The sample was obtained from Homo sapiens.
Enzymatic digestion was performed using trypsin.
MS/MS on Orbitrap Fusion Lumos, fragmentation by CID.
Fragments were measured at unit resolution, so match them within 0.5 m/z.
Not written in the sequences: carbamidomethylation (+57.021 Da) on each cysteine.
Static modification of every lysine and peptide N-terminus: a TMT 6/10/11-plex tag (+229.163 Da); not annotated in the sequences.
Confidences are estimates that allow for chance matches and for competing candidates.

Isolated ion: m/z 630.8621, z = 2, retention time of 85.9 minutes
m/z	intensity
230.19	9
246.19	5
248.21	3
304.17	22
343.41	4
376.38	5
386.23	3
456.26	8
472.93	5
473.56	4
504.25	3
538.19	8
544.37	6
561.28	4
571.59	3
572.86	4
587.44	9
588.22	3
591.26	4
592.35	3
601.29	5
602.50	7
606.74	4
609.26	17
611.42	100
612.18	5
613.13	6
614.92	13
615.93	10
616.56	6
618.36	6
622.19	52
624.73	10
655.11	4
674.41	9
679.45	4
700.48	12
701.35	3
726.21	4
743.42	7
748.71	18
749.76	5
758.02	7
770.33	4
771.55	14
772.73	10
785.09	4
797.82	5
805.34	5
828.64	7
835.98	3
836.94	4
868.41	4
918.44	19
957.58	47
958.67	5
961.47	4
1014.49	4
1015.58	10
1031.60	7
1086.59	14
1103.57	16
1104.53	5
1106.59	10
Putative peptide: LLMIAGEER (0.99)
PTMs: only the fixed ones
Theoretical neutral mass: 1259.7110 Da
Backbone bonds with an ion: 8 of 8
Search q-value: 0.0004
Organism: Homo sapiens
Peak assignments: [(304.17, "y2"), (343.41, "b1"), (456.26, "b2"), (561.28, "y5"), (587.44, "b3"), (622.19, "precursor-H2O²⁺"), (674.41, "y6"), (700.48, "b4"), (701.35, "b4 M+1"), (771.55, "b5"), (805.34, "y7"), (828.64, "b6"), (918.44, "y8"), (957.58, "b7"), (958.67, "b7 M+1"), (1086.59, "b8")]